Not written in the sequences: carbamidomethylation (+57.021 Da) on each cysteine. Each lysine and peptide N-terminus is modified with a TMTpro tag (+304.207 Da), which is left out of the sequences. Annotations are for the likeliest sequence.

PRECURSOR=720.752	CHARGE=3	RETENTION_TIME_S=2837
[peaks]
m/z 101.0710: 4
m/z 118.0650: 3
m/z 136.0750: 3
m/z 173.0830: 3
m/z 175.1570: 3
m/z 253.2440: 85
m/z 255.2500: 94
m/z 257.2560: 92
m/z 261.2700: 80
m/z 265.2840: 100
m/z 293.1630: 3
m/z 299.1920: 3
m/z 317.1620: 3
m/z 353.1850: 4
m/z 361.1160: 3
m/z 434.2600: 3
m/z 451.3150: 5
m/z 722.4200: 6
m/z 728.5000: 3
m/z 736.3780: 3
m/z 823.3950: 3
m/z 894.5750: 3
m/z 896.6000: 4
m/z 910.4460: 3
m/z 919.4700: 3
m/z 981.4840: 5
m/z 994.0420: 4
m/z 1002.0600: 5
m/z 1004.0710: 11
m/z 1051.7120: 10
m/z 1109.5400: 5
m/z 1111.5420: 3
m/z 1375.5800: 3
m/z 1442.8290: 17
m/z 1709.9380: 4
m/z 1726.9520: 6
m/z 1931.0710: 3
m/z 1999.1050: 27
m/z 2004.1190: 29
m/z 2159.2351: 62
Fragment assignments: imm. Q (101.0710), b1 (434.2600), y1 (451.3150), b4 (736.3780), b6 (910.4460), b7 (981.4840), y4 (1051.7120), b8 (1109.5400), b11 (1709.9380)
Assignment: ESSQSSAQPAKK
Est. probability: 0.90
Other contenders: none close
Mods: only the fixed ones
Backbone bonds with an ion: 6 of 11
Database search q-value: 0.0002
Residues whose order the peaks leave open: S2-Q4, P9-K11

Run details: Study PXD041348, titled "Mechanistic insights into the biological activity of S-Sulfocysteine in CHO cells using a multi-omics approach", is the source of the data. Organism of origin: Cricetulus griseus. Sample details: run type: fraction series; strain: CHO-K1 GS; material: cells; extract: tryptic peptides, high pH reversed-phase fraction; fraction: fraction 3. The digest was prepared with trypsin. For these measurements the instrument was timsTOF Pro.